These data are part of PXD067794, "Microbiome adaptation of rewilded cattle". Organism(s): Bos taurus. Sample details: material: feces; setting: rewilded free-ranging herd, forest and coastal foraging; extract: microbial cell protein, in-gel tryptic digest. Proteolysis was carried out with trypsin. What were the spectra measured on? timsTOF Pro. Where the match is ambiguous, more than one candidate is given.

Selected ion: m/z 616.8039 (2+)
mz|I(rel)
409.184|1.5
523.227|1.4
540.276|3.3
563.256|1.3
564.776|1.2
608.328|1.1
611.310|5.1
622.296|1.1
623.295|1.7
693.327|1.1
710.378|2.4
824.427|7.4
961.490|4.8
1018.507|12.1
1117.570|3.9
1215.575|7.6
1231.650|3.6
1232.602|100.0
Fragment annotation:
1232.602	prec
1018.507	y9
824.427	y7
611.310	y5
961.490	y8
1117.570	y10
540.276	y4
710.378	y6
409.184	b4
523.227	b5
622.296	b6
693.327	b7
Leading candidate: DVGHNVAYTTR - 0.99
Monoisotopic mass: 1231.5945 Da
Error: -1.1 ppm
Backbone bonds with an ion: 7 of 10